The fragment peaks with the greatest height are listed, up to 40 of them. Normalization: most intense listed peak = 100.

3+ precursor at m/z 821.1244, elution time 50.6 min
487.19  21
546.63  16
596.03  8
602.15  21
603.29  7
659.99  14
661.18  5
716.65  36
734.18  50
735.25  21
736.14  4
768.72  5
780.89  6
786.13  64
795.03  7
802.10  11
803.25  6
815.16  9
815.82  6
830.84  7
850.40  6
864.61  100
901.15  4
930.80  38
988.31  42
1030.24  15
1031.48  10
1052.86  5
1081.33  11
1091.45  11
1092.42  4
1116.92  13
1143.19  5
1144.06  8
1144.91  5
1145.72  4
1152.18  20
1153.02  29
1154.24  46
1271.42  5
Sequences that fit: {"[TMT6plex]-AADDAEVEIQVK[TMT6plex]PTC[Carbamidomethyl]K[TMT6plex]": "99%"}
Mods: a TMT 6/10/11-plex tag on the N-terminus, a TMT 6/10/11-plex tag on K12, carbamidomethylation on C15 and a TMT 6/10/11-plex tag on K16
Elemental formula: C98[13C]12H184N23[15N]3O34S
Monoisotopic mass: 2460.3503 Da
Mass error: +0.5 ppm
Share of listed intensity explained: 64%
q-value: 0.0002
Protein match: Calsyntenin-3 (Clstn3, Q99JH7)
Organism: Mus musculus
Ion assignments: y4 734.18, y5 1091.45, y5(2+) 546.63, y7(2+) 659.99, y8(2+) 716.65, y9(2+) 780.89, y12(2+) 930.80, y13(2+) 988.31, y15(2+) 1081.33, b3 487.19, b4 602.15, b6 802.10, b7 901.15, b8 1030.24, b9 1143.19, b10 1271.42, b12(2+) 864.61, prec-H2O(3+) 815.16, b4 isotope 603.29, y4 isotope 735.25, b6 isotope 803.25, y5 isotope 1092.42

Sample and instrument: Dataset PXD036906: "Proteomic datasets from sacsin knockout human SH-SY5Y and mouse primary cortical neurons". In terms of species, the sample is from Mus musculus. Proteins were proteolysed with trypsin. Which fragmentation method? CID. The fragment scans are low resolution (about ±0.5 m/z).